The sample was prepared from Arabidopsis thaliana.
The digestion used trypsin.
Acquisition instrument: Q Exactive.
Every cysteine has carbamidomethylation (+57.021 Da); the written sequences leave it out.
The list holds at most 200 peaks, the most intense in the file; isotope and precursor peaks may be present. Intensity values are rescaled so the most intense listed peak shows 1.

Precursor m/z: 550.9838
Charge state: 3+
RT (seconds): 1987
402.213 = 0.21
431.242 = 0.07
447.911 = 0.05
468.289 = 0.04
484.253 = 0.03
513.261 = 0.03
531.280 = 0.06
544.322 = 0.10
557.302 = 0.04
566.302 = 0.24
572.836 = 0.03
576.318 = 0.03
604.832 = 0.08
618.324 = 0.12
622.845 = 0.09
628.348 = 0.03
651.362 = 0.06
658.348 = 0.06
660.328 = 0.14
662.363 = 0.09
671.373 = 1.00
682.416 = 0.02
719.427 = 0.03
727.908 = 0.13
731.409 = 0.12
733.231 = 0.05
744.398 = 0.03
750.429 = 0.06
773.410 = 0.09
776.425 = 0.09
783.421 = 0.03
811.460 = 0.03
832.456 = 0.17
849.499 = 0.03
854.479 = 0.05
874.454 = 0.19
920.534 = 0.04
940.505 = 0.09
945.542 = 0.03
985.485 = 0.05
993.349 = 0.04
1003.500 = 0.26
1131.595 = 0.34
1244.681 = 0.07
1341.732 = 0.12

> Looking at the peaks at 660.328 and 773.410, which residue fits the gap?
Peak-to-peak difference 113.082; matches leucine or isoleucine (L/I), residue mass 113.084.

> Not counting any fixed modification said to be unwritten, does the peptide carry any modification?
No, none to report.

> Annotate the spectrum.
531.280 (y5) | 557.302 (y10-H2O 2+) | 566.302 (y10 2+) | 622.845 (y11 2+) | 660.328 (y6) | 662.363 (y12-H2O 2+) | 671.373 (y12 2+) | 682.416 (internal-PIKETL) | 727.908 (y13 2+) | 744.398 (b14-NH3 2+) | 773.410 (y7) | 874.454 (y8) | 985.485 (y9-H2O) | 1003.500 (y9) | 1131.595 (y10) | 1244.681 (y11) | 1341.732 (y12)

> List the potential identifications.
VPIPIKETLEEPSAK, 0.99

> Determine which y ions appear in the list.
y5, y6, y7, y8, y9, y10, y11, y12 and y13.

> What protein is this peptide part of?
DExH-box ATP-dependent RNA helicase DExH12 (BRR2A, Q9SYP1), residues 1068 to 1082; number of other genes with the same peptide: 3.

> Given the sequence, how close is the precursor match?
Theoretical m/z 550.9819; mass error +3.4 ppm.